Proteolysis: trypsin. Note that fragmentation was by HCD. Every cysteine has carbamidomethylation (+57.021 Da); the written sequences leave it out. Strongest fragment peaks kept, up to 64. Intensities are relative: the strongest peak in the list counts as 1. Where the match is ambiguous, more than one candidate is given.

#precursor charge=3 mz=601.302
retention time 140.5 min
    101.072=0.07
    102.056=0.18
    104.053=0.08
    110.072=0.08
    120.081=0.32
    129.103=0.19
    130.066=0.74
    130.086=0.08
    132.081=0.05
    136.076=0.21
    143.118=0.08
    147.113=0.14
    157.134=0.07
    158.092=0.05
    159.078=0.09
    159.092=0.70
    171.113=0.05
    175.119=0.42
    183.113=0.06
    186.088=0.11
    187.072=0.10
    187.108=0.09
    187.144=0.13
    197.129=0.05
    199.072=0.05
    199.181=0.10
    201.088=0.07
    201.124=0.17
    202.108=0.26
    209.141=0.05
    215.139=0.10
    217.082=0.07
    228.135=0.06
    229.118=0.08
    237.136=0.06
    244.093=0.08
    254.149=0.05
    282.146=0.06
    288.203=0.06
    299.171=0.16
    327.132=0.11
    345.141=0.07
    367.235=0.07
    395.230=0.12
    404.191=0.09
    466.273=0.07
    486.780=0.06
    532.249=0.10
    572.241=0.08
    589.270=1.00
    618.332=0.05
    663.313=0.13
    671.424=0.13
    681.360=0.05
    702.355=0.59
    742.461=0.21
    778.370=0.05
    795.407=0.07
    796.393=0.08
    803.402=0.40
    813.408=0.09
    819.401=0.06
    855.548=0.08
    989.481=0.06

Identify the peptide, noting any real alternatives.
QGLLASENWTLGQNDR, probability 0.99

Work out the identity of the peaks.
y5: 589.270
imm W: 159.092
y6: 702.355
y1: 175.119
y7: 803.402
imm E: 102.056
b3: 299.171
int. TL-CO: 187.144
b4-NH3: 395.230
b2: 186.088
int. TL: 215.139
y4: 532.249
y3: 404.191
int. AS: 159.078
b8: 813.408
int. GL-CO: 143.118
y5-NH3: 572.241
int. EN: 244.093
a1: 101.072
int. SE: 217.082
b8-H2O: 795.407
y8: 989.481
b3-NH3: 282.146
int. GL: 171.113
a2: 158.092
int. TL-H2O: 197.129
b7-H2O: 681.360
int. SE-H2O: 199.072

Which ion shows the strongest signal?
m/z 589.270 is identified as y5, representing the last 5 residues (GQNDR), charge 1+.

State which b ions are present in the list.
b2, b3 and b8.